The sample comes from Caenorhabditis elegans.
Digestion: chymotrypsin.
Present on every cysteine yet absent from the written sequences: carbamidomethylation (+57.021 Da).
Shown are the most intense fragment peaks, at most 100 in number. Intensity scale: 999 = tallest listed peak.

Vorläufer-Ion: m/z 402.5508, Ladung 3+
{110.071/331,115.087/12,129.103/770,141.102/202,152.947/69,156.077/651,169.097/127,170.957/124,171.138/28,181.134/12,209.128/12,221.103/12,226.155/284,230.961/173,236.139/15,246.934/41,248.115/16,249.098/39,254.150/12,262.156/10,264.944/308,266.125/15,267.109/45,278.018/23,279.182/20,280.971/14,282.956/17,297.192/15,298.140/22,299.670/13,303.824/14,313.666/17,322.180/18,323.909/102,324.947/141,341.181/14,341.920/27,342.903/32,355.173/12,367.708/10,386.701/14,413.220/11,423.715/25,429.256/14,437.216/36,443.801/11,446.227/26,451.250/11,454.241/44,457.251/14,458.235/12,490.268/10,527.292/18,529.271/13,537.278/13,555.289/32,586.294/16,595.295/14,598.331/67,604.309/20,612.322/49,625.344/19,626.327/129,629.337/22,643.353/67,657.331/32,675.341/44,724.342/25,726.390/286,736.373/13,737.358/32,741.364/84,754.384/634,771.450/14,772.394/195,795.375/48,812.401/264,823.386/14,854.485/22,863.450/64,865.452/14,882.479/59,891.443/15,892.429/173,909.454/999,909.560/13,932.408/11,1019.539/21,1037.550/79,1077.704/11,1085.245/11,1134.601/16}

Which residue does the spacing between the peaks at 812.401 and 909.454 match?
The separation is 97.053, consistent with proline (P) at residue mass 97.053.

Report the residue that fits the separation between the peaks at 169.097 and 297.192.
The step is 128.095; lysine (K) has residue mass 128.095 and matches it.

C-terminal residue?
Residue: histidine (H).

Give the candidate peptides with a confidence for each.
APKPAERTAQH
Match confidence: 99%
Lower-ranked matches: -

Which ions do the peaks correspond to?
156.08  y1
355.17  y3
612.32  y5
741.36  y6
812.40  y7
909.45  y8
303.82  y8³⁺
1037.55  y9
1134.60  y10
169.10  b2
297.19  b3
266.13  y2-H2O
267.11  y2-NH3
595.30  y5-NH3
724.34  y6-NH3
795.38  y7-NH3
891.44  y8-H2O
892.43  y8-NH3
446.23  y8-H2O²⁺
1019.54  y9-H2O
279.18  b3-H2O
141.10  a2
226.16  internal PK
298.14  internal PAE
454.24  internal PAER
457.25  internal RTAQ
458.24  internal AERT
555.29  internal PAERT
626.33  internal PAERTA
110.07  immonium H